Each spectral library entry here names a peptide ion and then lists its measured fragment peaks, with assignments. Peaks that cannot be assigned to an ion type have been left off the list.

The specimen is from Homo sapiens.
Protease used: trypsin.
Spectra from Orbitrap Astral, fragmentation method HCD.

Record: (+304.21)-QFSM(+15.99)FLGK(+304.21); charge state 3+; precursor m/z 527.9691
[120.081, 65] "immonium F"
[305.213, 15] "intact tag"
[433.272, 56] "b1"
[508.341, 100] "y2"
[580.337, 19] "b2"
[621.434, 10] "y3"
[667.374, 10] "b3"
[768.496, 17] "y4"
Estimated probability: 99%

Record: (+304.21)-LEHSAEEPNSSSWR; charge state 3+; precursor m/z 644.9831
[110.071, 100] "immonium H"
[175.118, 19] "y1"
[333.699, 21] "b3-H2O^2"
[342.702, 33] "b3^2"
[377.213, 73] "b4-H2O^2"
[386.220, 55] "b4^2"
[547.343, 73] "b2"
[550.783, 20] "b7^2"
[639.312, 26] "precursor-NH3^3"
[833.387, 80] "y7"
[945.417, 15] "y8-NH3"
[962.435, 26] "y8"
[1091.469, 42] "y9"
Estimated probability: 99%

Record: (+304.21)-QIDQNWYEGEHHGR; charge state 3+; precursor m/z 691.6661
[110.071, 52] "immonium H"
[136.075, 26] "immonium Y"
[159.092, 100] "immonium W"
[175.118, 18] "y1"
[433.271, 71] "b1"
[506.257, 31] "y4"
[546.355, 33] "b2"
[642.778, 16] "y10^2"
[661.384, 40] "b3"
[852.902, 27] "b11^2"
[903.481, 62] "b5"
[966.414, 12] "y8-H2O"
[967.399, 16] "y8-NH3"
Estimated probability: 99%